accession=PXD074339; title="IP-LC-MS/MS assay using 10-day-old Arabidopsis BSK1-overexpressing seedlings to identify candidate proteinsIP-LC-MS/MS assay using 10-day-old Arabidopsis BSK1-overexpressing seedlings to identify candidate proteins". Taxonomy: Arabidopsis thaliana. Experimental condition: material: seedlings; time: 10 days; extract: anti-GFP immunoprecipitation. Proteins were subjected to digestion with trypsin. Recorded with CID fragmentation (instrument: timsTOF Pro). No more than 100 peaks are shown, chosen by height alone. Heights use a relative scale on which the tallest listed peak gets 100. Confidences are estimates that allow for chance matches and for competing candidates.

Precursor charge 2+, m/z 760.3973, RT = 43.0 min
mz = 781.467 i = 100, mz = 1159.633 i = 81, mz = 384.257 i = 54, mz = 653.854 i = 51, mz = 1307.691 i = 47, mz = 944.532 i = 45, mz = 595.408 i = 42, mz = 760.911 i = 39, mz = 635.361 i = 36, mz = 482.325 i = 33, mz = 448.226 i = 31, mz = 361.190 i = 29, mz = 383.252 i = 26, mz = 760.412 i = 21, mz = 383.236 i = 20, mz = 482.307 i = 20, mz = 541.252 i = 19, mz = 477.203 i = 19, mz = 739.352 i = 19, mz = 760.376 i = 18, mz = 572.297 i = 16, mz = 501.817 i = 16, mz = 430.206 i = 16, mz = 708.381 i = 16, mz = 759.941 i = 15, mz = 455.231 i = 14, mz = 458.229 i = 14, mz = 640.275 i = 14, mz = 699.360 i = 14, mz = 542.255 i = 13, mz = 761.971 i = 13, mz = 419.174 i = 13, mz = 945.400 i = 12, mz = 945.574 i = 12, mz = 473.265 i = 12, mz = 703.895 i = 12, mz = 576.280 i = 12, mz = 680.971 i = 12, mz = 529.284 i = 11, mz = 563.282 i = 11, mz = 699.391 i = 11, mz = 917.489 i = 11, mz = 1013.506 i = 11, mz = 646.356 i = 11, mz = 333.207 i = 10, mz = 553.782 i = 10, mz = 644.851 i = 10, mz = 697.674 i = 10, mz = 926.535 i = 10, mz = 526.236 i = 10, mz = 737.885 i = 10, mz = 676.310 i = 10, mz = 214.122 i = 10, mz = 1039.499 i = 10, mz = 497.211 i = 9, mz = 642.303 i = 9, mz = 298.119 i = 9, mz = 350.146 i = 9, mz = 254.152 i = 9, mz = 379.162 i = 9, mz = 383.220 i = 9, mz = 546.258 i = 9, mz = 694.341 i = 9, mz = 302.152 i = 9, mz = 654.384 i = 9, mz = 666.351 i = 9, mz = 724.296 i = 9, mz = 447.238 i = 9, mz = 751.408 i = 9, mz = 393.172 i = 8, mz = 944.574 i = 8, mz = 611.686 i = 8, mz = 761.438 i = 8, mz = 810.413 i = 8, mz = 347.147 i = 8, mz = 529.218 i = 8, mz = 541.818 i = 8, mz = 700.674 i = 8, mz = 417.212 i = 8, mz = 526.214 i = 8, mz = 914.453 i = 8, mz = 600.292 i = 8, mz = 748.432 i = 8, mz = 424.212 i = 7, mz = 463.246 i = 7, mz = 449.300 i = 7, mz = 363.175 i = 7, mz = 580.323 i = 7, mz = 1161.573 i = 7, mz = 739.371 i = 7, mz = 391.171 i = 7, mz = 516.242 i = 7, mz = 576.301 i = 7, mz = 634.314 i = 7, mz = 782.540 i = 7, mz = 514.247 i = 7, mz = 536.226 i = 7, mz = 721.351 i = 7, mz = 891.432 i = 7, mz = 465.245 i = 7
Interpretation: NVFSQYGEIVHVK [firm]
Elemental formula: C70H106N18O20
Bond coverage: 8 of 12
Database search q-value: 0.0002
Precursor neutral mass: 1518.780 Da
Order not shown by the fragments: N1-V2, G7-E8, H11-K13
Peak annotations:
y7 781.47
y10 1159.63
y11^2 653.85
y8 944.53
y5 595.41
b4 448.23
b3 361.19
y3 383.25
prec^2 760.41
y4 482.31
b6 739.35
b4-H2O 430.21
b5 576.28
y11-H2O^2 644.85
y8-H2O 926.54
int. FSQY 526.24
b2 214.12
prec-H2O^2 751.41
y10^2 580.32
b6-H2O 721.35